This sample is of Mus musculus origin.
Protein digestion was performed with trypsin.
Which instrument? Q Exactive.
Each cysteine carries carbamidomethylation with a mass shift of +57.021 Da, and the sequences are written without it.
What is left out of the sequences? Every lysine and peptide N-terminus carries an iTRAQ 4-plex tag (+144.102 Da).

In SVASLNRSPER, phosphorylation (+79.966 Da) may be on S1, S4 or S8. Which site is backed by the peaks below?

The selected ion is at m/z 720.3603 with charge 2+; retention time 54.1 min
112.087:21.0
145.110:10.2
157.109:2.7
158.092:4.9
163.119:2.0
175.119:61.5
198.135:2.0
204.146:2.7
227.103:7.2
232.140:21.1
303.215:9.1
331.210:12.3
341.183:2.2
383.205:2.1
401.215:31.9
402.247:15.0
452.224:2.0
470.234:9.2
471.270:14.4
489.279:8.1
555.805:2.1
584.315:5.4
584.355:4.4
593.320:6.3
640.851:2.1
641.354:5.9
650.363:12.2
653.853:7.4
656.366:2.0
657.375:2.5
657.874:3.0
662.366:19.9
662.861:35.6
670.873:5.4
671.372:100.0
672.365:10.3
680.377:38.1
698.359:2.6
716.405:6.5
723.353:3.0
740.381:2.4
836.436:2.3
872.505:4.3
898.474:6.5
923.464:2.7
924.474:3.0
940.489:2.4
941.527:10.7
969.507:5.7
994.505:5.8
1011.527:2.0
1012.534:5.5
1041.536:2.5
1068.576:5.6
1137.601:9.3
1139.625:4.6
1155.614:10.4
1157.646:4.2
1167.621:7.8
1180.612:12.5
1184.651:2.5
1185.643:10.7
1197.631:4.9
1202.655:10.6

Putting the modification on S8 matches b4 at 489.279, b6 at 716.405 and b7 at 872.505; putting it on S4 does not. A fit to b1 at 232.140, b2 at 331.210 and b3 at 402.247 is obtained with S8 and not with S1. The site is S8, and the peptide is written SVASLNRS[Phospho]PER.

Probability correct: 0.99
Labelled peaks:
671.372  parent-H3PO4++
175.119  y1
401.215  y3
232.140  b1
112.087  imm R-NH3
402.247  b3
471.270  b4-H2O
331.210  b2
941.527  b8-H3PO4
145.110  cleaved tag
470.234  y4-H3PO4
303.215  a2
489.279  b4
1167.621  b10-H3PO4
227.103  int PE
716.405  b6
584.315  b10-H3PO4++
158.092  y1-NH3
584.355  b5-H2O
872.505  b7
157.109  y1-H2O
204.146  a1
940.489  y8-H3PO4
740.381  y6-H3PO4
383.205  y3-H2O
555.805  y10-H3PO4++
1011.527  y9-H3PO4